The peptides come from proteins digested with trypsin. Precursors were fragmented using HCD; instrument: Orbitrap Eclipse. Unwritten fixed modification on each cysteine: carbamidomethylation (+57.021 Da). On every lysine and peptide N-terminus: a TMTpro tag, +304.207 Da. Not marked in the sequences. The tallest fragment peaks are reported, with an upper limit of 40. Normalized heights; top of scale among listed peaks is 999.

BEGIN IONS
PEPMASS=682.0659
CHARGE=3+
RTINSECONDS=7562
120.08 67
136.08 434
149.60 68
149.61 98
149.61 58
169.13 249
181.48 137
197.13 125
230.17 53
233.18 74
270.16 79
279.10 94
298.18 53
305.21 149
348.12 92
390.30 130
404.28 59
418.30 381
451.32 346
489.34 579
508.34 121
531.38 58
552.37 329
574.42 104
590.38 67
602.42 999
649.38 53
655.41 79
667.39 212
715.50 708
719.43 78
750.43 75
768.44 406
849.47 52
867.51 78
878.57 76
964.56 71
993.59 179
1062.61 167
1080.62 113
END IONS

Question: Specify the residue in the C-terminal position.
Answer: K = lysine.

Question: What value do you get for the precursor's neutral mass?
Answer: Neutral mass: 2043.176 Da; formula: (m/z − 1.00728) × 3.

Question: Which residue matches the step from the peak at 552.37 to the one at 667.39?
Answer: Gap of 115.02 observed, consistent with residue mass 115.03 for aspartate (D).

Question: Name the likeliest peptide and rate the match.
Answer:
* IAIIYDSPVTDTK 0.99

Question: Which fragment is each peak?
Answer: {"immonium Y": 136.08, "internal-PV-CO": 169.13, "internal-PV": 197.13, "internal-YD": 279.10, "internal-PVT": 298.18, "intact tag": 305.21, "a1": 390.30, "b1": 418.30, "y1": 451.32, "b2": 489.34, "y2": 552.37, "a3": 574.42, "b3": 602.42, "y3-H2O": 649.38, "y3": 667.39, "b4": 715.50, "y4-H2O": 750.43, "y4": 768.44, "y5": 867.51, "b5": 878.57, "y6": 964.56, "b6": 993.59, "b7-H2O": 1062.61, "b7": 1080.62}

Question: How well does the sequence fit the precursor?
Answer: Calculation gives m/z 682.0656, hence an error of +0.5 ppm.